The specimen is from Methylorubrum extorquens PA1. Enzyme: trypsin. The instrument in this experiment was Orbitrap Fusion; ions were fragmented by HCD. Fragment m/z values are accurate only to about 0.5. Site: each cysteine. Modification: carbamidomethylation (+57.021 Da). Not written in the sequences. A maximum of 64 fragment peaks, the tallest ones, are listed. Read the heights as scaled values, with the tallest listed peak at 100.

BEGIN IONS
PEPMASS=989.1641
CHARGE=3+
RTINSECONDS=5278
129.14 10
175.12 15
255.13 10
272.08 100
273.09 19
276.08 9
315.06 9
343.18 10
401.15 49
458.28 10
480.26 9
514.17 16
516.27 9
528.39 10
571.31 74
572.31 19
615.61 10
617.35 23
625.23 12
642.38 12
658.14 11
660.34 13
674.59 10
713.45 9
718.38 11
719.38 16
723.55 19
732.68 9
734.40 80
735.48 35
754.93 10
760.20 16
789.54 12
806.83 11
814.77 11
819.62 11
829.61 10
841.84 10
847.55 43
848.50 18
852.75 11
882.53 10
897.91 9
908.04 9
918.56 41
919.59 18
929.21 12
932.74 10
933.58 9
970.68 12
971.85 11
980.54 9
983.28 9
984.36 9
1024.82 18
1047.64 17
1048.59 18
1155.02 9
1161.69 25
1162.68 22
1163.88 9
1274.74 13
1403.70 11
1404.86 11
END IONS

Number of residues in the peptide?
The peptide is 28 residues long.

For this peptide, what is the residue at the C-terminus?
R = arginine.

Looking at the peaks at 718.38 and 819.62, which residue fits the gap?
Difference 101.24, in line with threonine (T) (residue mass 101.05).

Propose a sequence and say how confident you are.
  M[Oxidation]KLDITTLDGGSAGSVELNEAIYGLEPR (0.99)

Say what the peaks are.
175.12,y1
272.08,y2
401.15,y3
514.17,y4
571.31,y5
734.40,y6
847.55,y7
918.56,y8
1274.74,y11
1403.70,y12
276.08,b2
617.35,b5
718.38,b6
819.62,b7
932.74,b8
660.34,b13(2+)
732.68,b15(2+)
1024.82,b20(2+)
255.13,y2-NH3
723.55,b15-H2O(2+)
1047.64,y9 or b9
1161.69,y10 or b11
983.28,p-H2O(3+)
572.31,y5 iso1
735.48,y6 iso1
848.50,y7 iso1
919.59,y8 iso1
1404.86,y12 iso1

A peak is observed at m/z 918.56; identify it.
The annotation at m/z 918.56 is y8, which stands for the last 8 residues (AIYGLEPR), charge 1+.

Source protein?
Large ribosomal subunit protein uL4 (rplD, A9W4Q2), residues 1 to 28.

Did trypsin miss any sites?
Missed cleavages: 1; C-terminal to K2.